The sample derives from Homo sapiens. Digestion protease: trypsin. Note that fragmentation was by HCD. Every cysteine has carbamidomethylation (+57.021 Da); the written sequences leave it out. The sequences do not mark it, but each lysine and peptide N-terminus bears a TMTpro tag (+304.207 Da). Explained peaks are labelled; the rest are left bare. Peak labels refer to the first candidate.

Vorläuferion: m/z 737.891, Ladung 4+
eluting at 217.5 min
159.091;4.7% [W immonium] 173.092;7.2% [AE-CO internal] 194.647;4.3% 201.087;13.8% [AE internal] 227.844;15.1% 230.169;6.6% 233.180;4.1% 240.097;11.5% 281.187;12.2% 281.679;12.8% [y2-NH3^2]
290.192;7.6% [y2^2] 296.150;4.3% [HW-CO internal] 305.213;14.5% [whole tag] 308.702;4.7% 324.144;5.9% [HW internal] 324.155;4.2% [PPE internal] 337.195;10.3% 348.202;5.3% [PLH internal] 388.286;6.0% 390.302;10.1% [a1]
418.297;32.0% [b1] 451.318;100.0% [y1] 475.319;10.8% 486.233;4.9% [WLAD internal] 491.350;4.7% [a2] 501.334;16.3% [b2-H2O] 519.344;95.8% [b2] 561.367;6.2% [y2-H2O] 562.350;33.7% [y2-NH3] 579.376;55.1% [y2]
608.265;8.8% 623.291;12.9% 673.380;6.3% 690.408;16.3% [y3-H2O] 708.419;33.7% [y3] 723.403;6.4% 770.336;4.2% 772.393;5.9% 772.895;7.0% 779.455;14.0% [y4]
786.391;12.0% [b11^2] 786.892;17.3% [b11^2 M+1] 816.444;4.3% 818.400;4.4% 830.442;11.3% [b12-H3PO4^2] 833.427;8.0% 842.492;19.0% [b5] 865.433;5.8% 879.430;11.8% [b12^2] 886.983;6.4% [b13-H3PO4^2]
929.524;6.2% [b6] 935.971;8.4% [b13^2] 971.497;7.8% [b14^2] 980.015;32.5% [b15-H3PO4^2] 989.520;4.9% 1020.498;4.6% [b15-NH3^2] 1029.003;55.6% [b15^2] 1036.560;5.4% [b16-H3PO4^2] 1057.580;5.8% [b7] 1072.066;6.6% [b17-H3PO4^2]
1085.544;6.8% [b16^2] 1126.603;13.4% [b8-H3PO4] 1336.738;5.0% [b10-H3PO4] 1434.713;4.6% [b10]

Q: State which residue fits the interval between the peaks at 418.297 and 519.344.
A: Between the peaks lies a gap of 101.047, matching threonine (T), for which the residue mass is 101.048.

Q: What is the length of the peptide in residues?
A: Its length is 20 residues.

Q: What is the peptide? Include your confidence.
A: LTPPESQS(ph)PLHWLADLAEQK (very strong)